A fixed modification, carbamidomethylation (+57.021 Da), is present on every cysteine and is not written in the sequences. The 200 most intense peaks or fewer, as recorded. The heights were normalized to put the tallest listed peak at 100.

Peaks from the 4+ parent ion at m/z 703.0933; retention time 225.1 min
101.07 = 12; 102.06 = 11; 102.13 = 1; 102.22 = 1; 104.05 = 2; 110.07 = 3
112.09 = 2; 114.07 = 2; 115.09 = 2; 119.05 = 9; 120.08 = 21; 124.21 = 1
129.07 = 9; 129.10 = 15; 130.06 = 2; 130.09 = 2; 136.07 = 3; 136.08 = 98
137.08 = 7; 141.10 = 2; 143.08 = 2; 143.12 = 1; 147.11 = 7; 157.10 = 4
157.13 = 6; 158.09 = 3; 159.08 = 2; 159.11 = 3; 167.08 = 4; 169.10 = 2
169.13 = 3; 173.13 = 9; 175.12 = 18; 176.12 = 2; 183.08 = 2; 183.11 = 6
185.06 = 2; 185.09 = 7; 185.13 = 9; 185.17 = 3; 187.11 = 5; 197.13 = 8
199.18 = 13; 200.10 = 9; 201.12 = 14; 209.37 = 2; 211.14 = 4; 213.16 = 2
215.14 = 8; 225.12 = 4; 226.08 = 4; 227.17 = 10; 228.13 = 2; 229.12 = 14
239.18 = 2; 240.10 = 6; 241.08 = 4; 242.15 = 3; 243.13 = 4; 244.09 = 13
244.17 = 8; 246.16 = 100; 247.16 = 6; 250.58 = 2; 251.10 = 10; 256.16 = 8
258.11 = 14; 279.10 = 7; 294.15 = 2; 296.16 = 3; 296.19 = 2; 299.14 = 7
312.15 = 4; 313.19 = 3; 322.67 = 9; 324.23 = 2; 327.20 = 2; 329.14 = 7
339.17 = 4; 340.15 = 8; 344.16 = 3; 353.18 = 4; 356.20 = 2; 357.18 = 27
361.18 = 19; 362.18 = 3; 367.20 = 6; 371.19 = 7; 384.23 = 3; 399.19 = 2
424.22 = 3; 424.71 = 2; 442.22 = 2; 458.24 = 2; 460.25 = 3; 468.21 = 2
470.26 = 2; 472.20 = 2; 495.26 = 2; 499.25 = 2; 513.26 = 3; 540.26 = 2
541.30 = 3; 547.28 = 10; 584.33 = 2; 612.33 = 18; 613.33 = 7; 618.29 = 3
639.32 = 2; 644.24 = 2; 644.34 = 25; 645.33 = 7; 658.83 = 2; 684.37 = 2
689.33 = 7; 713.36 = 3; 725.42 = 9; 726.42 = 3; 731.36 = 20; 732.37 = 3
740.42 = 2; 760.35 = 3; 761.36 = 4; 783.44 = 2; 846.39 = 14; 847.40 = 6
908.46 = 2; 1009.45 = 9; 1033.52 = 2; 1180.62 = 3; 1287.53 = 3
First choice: VEQIAAIAQELNELDYYDSPSVN(deam)AR
Confidence in the match: high, 99%
PTMs: deamidation on N23; Molecular formula: C122H189N31O45; Bond coverage: 16 of 24; Species: Homo sapiens; Neutral mass: 2808.344 Da; Stretches of unproven order: V1-E2, A8-L14, D15-Y16
Peak annotations: [(101.07, "imm(Q)"), (102.06, "imm(E)"), (112.09, "imm(R-NH3)"), (115.09, "int(AA-CO)"), (136.08, "imm(Y)"), (137.08, "imm(Y) M+1"), (143.08, "int(AA)"), (157.10, "int(SP-CO)"), (157.13, "int(IA-CO)"), (158.09, "y1-NH3"), (159.11, "int(SV-CO)"), (167.08, "int(SP-H2O)"), (169.10, "int(SV-H2O)"), (175.12, "y1"), (176.12, "y1 M+1"), (185.09, "int(SP)"), (185.13, "int(IA)"), (187.11, "int(SV)"), (200.10, "int(AQ)"), (201.12, "a2"), (215.14, "int(EL-CO)"), (225.12, "int(EL-H2O)"), (226.08, "int(NE-H2O)"), (228.13, "int(LN)"), (229.12, "b2"), (240.10, "int(EQ-H2O)"), (242.15, "int(QI)"), (243.13, "int(EL)"), (244.09, "int(NE)"), (246.16, "y2"), (247.16, "y2 M+1"), (251.10, "int(DY-CO)"), (256.16, "int(IAA)"), (258.11, "int(EQ)"), (279.10, "int(DY)"), (313.19, "int(QIA)"), (322.67, "y6++"), (327.20, "int(AAIA)"), (329.14, "int(AQE)"), (339.17, "b3-H2O"), (340.15, "b3-NH3"), (344.16, "y3-NH3"), (353.18, "int(EQI-H2O)"), (357.18, "b3"), (361.18, "y3"), (362.18, "y3 M+1"), (371.19, "int(EQI)"), (384.23, "int(QIAA)"), (399.19, "int(PSVN(deam))"), (460.25, "y4"), (470.26, "b4"), (472.20, "int(NELD)"), (541.30, "b5"), (547.28, "y5"), (612.33, "b6"), (613.33, "b6 M+1"), (644.34, "y6"), (713.36, "y7-H2O"), (725.42, "b7"), (726.42, "b7 M+1"), (731.36, "y7"), (732.37, "y7 M+1"), (846.39, "y8"), (847.40, "y8 M+1"), (1009.45, "y9"), (1287.53, "y11")]

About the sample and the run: In terms of species, the sample is from Homo sapiens. Experimental condition: strain: HUVEC (primary human umbilical vein endothelial cells); material: endothelial cells; treatment: interleukin 1-beta; extract: nuclear protein fraction; method: label-free DDA, Q Exactive. The digesting enzyme was trypsin. Fragmentation was done with HCD.